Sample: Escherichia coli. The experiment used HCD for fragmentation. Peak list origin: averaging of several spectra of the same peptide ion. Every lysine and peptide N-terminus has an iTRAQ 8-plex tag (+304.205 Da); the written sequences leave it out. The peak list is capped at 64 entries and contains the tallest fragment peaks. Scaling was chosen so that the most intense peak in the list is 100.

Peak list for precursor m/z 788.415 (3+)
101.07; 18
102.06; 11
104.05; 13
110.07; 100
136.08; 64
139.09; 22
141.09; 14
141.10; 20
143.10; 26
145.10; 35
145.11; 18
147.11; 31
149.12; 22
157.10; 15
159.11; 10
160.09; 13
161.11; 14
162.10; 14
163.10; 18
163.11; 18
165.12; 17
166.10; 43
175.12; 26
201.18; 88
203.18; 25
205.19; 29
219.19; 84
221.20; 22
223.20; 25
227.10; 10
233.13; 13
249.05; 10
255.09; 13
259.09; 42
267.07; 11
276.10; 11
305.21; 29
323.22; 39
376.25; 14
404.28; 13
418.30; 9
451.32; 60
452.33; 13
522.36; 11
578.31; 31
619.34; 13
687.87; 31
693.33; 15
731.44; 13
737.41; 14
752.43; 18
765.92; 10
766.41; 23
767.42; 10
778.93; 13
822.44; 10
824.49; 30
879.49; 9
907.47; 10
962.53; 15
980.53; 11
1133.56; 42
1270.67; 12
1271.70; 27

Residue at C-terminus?
Arginine, symbol R.

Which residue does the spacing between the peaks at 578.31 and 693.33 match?
Gap of 115.02 observed, consistent with residue mass 115.03 for asparagine (N) with deamidation.

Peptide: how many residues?
Its length is 19 residues.

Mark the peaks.
101.07 imm(Q); 102.06 imm(E); 110.07 imm(H); 175.12 y1; 305.21 intact tag; 376.25 b1; 578.31 y5; 619.34 b4; 693.33 y6; 766.41 b5; 767.42 b5 isotope; 879.49 b6; 907.47 y8; 962.53 b7-H2O; 980.53 b7; 1133.56 y10

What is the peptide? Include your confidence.
AGADFITLHPETIN(+0.98)GQAFR (confident)

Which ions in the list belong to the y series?
y1, y5, y6, y8 and y10.